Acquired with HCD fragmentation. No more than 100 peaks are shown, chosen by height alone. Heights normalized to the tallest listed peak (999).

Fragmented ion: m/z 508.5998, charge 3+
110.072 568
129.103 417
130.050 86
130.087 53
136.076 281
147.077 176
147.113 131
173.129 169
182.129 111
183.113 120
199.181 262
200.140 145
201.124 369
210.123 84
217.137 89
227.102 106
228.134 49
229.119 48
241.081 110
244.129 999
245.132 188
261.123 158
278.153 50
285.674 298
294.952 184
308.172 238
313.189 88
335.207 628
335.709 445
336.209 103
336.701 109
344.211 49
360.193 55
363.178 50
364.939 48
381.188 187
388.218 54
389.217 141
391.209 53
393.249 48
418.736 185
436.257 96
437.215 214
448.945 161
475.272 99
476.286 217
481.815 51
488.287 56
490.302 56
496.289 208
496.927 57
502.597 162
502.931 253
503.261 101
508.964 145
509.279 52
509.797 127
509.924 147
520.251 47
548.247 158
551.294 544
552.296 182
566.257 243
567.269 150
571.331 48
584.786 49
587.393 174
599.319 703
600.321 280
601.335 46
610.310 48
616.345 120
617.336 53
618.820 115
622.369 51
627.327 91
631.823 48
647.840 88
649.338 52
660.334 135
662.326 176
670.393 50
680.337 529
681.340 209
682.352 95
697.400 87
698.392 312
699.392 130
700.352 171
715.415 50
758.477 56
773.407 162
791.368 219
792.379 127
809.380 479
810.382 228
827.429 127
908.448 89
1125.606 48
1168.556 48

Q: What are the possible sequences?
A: QVKPYVEEGLHPQ
Estimated confidence: 99%

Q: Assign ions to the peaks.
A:
ion	m/z
y1	147.077
y2	244.129
y3	381.188
y5	551.294
y6	680.337
y7	809.380
y8	908.448
y10	1168.556
y10^2	584.786
b2	228.134
b5	616.345
b6	715.415
y1-17	130.050
y2-17	227.102
y3-18	363.178
y6-18	662.326
y7-18	791.368
b2-18	210.123
b4-17	436.257
b5-17	599.319
b6-18	697.400
b6-17	698.392
b7-17	827.429
a2	200.140
parent-18^3	502.597
int VE-28	201.124
int VE	229.119
int PY	261.123
int GLH	308.172
int PYV	360.193
int KPY	389.217
int EGLH	437.215
int VKPY	488.287
imm(H)	110.072
imm(Y)	136.076
y2 iso1	245.132
parent-18^3 iso1	502.931
parent-18^3 iso2	503.261
y5 iso1	552.296
b5-17 iso1	600.321
y6 iso1	681.340
b6-17 iso1	699.392
y7 iso1	810.382